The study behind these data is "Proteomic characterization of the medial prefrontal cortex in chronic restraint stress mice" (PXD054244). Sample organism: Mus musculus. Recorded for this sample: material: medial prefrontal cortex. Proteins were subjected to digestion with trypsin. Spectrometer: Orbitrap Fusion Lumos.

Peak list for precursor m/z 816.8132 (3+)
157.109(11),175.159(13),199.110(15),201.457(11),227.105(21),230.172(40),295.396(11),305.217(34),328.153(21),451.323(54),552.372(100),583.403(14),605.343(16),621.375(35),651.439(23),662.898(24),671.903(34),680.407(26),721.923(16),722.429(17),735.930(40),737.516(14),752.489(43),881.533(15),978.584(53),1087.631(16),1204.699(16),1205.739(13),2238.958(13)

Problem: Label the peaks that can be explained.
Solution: {"199.11": "int PE-28", "227.11": "int PE", "305.22": "tag ion", "328.15": "int PET", "451.32": "y1", "552.37": "y2", "621.38": "b7^2", "651.44": "y3", "662.90": "b8-18^2", "671.90": "b8^2", "735.93": "b9^2", "737.52": "b1", "752.49": "y4", "881.53": "y5", "978.58": "y6"}

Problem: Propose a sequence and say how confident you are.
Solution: (+304.21)-K(+304.21)TGTSGTTQPETVTK(+304.21)
Reliability: secure, 99%

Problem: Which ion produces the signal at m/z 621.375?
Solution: That peak, m/z 621.375, is b7^2: the first 7 residues (KTGTSGT), charge 2+.

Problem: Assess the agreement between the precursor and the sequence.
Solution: Using the theoretical m/z of 816.8090, one obtains an error of +5.1 ppm.